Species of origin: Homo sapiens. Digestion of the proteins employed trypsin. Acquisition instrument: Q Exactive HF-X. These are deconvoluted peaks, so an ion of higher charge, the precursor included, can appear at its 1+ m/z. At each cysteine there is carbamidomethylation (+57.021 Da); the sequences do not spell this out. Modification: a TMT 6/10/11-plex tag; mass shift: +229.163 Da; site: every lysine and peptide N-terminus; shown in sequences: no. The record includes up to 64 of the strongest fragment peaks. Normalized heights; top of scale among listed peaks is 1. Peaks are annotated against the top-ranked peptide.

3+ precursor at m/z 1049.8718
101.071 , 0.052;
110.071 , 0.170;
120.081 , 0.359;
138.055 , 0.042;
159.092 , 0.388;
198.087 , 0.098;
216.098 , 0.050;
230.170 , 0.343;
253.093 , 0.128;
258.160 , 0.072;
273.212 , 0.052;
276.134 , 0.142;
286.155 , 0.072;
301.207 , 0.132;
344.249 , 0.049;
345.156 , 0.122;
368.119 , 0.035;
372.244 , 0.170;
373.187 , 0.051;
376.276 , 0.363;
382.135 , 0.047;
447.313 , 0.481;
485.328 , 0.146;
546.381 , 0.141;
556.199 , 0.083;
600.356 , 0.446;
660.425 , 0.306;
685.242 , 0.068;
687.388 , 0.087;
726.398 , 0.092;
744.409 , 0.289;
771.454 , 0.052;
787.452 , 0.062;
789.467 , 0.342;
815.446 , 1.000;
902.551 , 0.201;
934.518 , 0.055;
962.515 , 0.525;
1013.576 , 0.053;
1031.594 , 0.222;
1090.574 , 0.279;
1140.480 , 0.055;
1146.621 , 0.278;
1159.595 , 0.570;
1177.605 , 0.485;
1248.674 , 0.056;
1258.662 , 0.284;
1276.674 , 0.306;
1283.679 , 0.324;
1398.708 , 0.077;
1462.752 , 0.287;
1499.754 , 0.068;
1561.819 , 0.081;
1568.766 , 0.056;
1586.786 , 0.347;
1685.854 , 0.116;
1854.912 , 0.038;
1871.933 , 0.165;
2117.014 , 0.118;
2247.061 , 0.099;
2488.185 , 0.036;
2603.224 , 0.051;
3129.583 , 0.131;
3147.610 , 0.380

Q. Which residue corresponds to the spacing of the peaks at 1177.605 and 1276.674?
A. The gap is 99.069, which matches valine (V), residue mass 99.068.

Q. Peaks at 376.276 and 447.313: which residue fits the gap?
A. The step is 71.037; alanine (A) has residue mass 71.037 and matches it.

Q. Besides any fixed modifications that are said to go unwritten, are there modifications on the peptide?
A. Nope.

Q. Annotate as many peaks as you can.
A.
376.276,y1+ +K
447.313,y2+ +A
546.381,y3+ +V
660.425,y4+ +N
789.467,y5+ +E
902.551,y6+ +I
1031.594,y7+ +E
1146.621,y8+ +D
1283.679,y9+ +H
1398.708,y10+ +D
1499.754,y11+ +T
1586.786,y12+ +S
1685.854,y13+ +V
1871.933,y14+ +W
301.207,b1+ +A
372.244,b2+ +A
485.328,b3+ +L
600.356,b4+ +D
687.388,b5+ +S
744.409,b6+ +G
815.446,b7+ +A
962.515,b8+ +F
1090.574,b9+ +Q
1177.605,b10+ +S
1276.674,b11+ +V
1462.752,b12+ +W
1561.819,b13+ +V
2117.014,b18+
2488.185,b21+ +EIE
771.454,y5-H2O+
1013.576,y7-H2O+
1568.766,y12-H2O+
1854.912,y14-NH3+
726.398,b6-H2O+
1159.595,b10-H2O+
1258.662,b11-H2O+
273.212,a1+
344.249,a2+
787.452,a7+
934.518,a8+
1248.674,a11+
3147.610,precursor+
198.087,int. QS-H2O
216.098,int. QS
253.093,int. DH
258.160,int. VW-CO
276.134,int. FQ
286.155,int. VW
368.119,int. DHD
373.187,int. SVW
382.135,int. HDE
101.071,immonium Q
110.071,immonium H
120.081,immonium F
159.092,immonium W
230.170,whole tag

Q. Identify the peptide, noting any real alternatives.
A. AALDSGAFQSVWVSTDHDEIENVAK
How sure: confident, 99%